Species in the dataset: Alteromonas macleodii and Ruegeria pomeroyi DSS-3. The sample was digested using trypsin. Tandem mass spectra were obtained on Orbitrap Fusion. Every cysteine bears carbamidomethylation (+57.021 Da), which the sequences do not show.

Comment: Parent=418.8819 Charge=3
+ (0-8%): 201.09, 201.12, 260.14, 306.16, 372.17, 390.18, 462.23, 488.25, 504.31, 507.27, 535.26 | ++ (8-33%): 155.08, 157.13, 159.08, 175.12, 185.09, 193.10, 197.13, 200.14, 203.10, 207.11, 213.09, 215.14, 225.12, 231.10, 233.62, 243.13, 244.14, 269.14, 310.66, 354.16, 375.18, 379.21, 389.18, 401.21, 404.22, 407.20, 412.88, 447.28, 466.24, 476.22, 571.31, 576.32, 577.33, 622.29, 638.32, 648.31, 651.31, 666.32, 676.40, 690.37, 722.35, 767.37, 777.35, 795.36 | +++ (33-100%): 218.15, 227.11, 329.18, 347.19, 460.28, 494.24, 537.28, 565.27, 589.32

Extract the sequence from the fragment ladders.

For precursor m/z 418.8819 and charge 3+: neutral mass 1253.624 Da.

y ladder (C-terminus first), start = water + proton (19.018):
y2 218.15: +199.13 = perhaps A + K (order unknown)
y3 347.19: +129.04 = E
y4 460.28: +113.09 = L/I
y5 589.32: +129.04 = E
y6 690.37: +101.05 = T
The whole peptide (MH+) lies 564.26 above the last y ion, matching a gap, not read here

Start at 1.007 (a proton) and follow the b series from the N-terminus:
b2 244.14: +243.13 = perhaps D + K, or R + S (order unknown)
b3 407.20: +163.06 = Y
b4 494.24: +87.04 = S
b5 565.27: +71.03 = A
b6 666.32: +101.05 = T
b7 795.36: +129.04 = E

Partial sequence: [243.13]YSATELE[199.13]. L is written for L/I.

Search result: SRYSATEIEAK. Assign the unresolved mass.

The gap of 243.13 is SR, calculated 243.133.
The gap of 199.13 is AK, calculated 199.132.
Its calculated mass is 1253.625 Da, and the precursor gives 1253.624.

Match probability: 0.99
Assigned peaks:
159.08: internal SA
200.14: y2-H2O
201.09: internal EA
201.12: y2-NH3
203.10: internal TE-CO
213.09: internal TE-H2O
215.14: internal EI-CO
218.15: y2
225.12: internal EI-H2O
227.11: b2-NH3
231.10: internal TE
243.13: internal EI
244.14: b2
329.18: y3-H2O
347.19: y3
354.16: internal EIE-H2O
372.17: internal EIE
379.21: a3
389.18: b7-H2O^2+
390.18: b3-NH3
407.20: b3
412.88: p-H2O^3+
460.28: y4
466.24: a4
476.22: b4-H2O
494.24: b4
537.28: a5
565.27: b5
571.31: y5-H2O
589.32: y5
638.32: a6
648.31: b6-H2O
666.32: b6
690.37: y6
767.37: a7
777.35: b7-H2O
795.36: b7